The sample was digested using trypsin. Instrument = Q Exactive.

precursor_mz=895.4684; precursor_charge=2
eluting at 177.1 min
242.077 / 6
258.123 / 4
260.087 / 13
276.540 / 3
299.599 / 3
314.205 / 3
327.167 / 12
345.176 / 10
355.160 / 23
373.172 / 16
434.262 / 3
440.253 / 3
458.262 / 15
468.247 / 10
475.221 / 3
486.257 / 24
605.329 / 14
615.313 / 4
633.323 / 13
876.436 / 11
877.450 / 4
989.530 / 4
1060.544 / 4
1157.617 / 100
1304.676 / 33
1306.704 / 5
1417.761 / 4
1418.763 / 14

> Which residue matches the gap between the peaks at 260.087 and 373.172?
The gap is 113.085, which matches leucine or isoleucine (L/I), residue mass 113.084.

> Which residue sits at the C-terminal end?
K, that is, lysine.

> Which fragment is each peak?
1157.617 (y11) | 1304.676 (y12) | 486.257 (b5) | 355.160 (b4-H2O) | 373.172 (b4) | 458.262 (a5) | 605.329 (a6) | 633.323 (b6) | 260.087 (b3) | 876.436 (y8) | 345.176 (a4) | 468.247 (b5-H2O) | 242.077 (b3-H2O) | 1417.761 (y13) | 989.530 (y9) | 1060.544 (y10) | 615.313 (b6-H2O) | 314.205 (int. SLL) | 434.262 (y4)

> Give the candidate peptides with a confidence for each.
1) N[+0.9840]GSLLFPAINVNDSVTK - firm

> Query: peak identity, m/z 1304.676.
m/z 1304.676: y12, the last 12 residues (FPAINVNDSVTK), charge 1+.

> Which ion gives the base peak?
Peak m/z 1157.617 -> y11: the last 11 residues (PAINVNDSVTK), charge 1+.

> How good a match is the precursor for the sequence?
Taking 895.4702 as the calculated m/z, the error equals -2.0 ppm.

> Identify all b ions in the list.
b3, b4, b5 and b6.